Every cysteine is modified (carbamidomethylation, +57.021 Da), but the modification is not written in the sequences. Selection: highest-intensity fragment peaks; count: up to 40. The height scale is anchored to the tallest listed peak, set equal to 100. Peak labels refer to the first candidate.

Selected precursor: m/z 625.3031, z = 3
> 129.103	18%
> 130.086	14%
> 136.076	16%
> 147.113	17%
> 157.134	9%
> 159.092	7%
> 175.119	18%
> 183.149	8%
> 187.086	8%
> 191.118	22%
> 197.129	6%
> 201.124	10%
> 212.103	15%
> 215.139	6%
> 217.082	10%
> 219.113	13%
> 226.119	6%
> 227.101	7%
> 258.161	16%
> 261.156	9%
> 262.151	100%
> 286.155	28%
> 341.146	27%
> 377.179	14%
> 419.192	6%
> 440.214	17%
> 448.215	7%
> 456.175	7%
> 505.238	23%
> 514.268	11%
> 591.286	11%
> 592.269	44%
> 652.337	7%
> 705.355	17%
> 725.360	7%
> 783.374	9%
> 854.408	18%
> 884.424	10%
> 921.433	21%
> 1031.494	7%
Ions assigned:
y1 +R: 175.12
y2 +S: 262.15
y3 +N[Deamidated]: 377.18
y4 +A: 448.22
y5 +G: 505.24
y6 +S: 592.27
y7 +I: 705.36
y9 +SE: 921.43
b2 +VW: 286.16
b4 +LD: 514.27
b6 +PN: 725.36
b7 +E: 854.41
a2: 258.16
int(IS): 201.12
int(PN): 212.10
int(SE): 217.08
int(PNE): 341.15
int(LDPN): 440.21
int(DPNE): 456.18
imm W: 159.09
Call: VWLDPNEVSEISGAN[Deamidated]SR (confidence 0.99)
Mods: deamidation on N15
Calculated monoisotopic mass: 1872.8854 Da
Precursor error: +1.1 ppm
Intensity explained: 66%
Protein: Large ribosomal subunit protein eL19 (rpl-19, O02639)
Order taken from the database: V1-W2, L3-D4, P5-N6, S9-E10

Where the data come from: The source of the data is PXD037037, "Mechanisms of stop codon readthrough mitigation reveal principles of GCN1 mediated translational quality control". Species in the dataset: Caenorhabditis elegans and Homo sapiens. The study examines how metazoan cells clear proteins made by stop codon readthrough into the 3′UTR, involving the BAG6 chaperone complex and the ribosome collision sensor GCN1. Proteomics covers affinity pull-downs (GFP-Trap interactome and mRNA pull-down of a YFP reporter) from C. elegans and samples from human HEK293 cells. The sample was digested using trypsin. The measurements used Q Exactive HF as the mass spectrometer and HCD for fragmentation.